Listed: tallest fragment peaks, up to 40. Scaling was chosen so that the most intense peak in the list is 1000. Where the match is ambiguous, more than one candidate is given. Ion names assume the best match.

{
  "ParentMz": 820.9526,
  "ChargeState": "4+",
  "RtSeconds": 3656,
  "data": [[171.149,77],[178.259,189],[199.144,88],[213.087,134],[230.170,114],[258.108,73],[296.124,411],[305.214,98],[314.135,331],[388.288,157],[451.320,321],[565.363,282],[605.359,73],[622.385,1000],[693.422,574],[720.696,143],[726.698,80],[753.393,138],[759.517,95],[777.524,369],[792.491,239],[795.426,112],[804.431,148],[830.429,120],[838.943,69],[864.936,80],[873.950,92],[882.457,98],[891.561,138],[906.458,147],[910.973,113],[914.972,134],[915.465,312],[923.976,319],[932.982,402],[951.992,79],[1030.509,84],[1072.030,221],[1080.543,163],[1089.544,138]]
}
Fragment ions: 451.320 = y1 +K(tmtpro) | 565.363 = y2 +N | 622.385 = y3 +G | 693.422 = y4 +A | 792.491 = y5 +V | 891.561 = y6 +V | 258.108 = b2 +QE | 838.943 = b12++ | 882.457 = b13++ +S | 932.982 = b14++ +T | 1089.544 = b17++ +PDT | 726.698 = b17+++ | 605.359 = y3-NH3 | 753.393 = b10-NH3++ | 873.950 = b13-NH3++ | 923.976 = b14-H2O++ | 1030.509 = b16-NH3++ | 1080.543 = b17-H2O++ | 171.149 = internal VV-CO | 199.144 = internal VV | 213.087 = internal PD | 296.124 = internal TPD-H2O | 314.135 = internal TPD | 305.214 = whole tag
Assignment: QEPPK(tmtpro)IHLDC(cam)PGSTPDTIVVVAGNK(tmtpro) (high)
Mods: a TMTpro tag on K5, carbamidomethylation on C10 and a TMTpro tag on K25; Matched intensity: 68%; Cleavages seen: 11 of 24; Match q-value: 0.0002; Precursor neutral mass: 3279.781 Da; Order not fixed by the main ion series: Q1-E2, P3-G12, P15-T17, I18-V19

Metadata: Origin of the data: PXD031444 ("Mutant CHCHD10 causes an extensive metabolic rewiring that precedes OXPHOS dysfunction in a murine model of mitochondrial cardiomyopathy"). Sample species: Mus musculus. Sample conditions: material: heart. Digestion was done with trypsin. MS/MS on Orbitrap Fusion Lumos, fragmentation by HCD.